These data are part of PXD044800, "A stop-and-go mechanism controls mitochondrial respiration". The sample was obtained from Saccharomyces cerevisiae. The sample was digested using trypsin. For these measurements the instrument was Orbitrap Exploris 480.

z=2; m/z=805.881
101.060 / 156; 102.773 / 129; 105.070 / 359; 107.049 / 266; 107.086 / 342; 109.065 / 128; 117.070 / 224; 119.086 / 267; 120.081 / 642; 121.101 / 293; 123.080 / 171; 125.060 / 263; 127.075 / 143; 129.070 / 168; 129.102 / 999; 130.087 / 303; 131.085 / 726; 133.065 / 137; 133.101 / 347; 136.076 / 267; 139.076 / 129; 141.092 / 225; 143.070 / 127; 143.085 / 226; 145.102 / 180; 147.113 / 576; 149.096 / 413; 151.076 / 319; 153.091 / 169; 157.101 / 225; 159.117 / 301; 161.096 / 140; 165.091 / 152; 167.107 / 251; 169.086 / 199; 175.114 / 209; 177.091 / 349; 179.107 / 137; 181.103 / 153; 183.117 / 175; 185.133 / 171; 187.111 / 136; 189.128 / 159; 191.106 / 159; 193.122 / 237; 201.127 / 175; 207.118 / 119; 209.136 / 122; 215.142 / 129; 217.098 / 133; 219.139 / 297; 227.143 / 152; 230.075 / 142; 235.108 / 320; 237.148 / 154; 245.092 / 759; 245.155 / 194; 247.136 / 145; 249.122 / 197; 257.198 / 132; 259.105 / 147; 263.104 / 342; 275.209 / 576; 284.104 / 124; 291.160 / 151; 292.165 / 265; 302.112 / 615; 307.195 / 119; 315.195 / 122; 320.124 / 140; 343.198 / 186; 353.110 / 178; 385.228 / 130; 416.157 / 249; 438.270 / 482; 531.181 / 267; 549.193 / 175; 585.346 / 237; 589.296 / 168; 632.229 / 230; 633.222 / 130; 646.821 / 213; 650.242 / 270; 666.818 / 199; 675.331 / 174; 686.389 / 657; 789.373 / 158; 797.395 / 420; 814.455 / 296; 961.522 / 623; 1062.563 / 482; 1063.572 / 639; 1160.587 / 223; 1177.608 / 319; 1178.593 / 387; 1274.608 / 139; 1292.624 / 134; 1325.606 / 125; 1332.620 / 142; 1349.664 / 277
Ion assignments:
m/z 147.11: y1
m/z 275.21: y2
m/z 438.27: y3
m/z 585.35: y4
m/z 686.39: y5
m/z 814.46: y6
m/z 961.52: y7
m/z 1062.56: y8
m/z 1177.61: y9
m/z 589.30: y9 2+
m/z 263.10: b2
m/z 320.12: b3
m/z 549.19: b5
m/z 650.24: b6
m/z 129.10: y1-H2O
m/z 130.09: y1-NH3
m/z 257.20: y2-H2O
m/z 1274.61: y10-NH3
m/z 245.09: b2-H2O
m/z 302.11: b3-H2O
m/z 416.16: b4-H2O
m/z 531.18: b5-H2O
m/z 632.23: b6-H2O
m/z 633.22: b6-NH3
m/z 235.11: a2
m/z 259.11: int(SGN)
m/z 120.08: Imm-F
m/z 136.08: Imm-Y
m/z 1063.57: y8 iso1
Leading candidate: [+27.9949]-FSGNDTFQTFYKK (tentative) or FS[+27.9949]GNDTFQTFYKK (speculative)
The fragments leave the site open.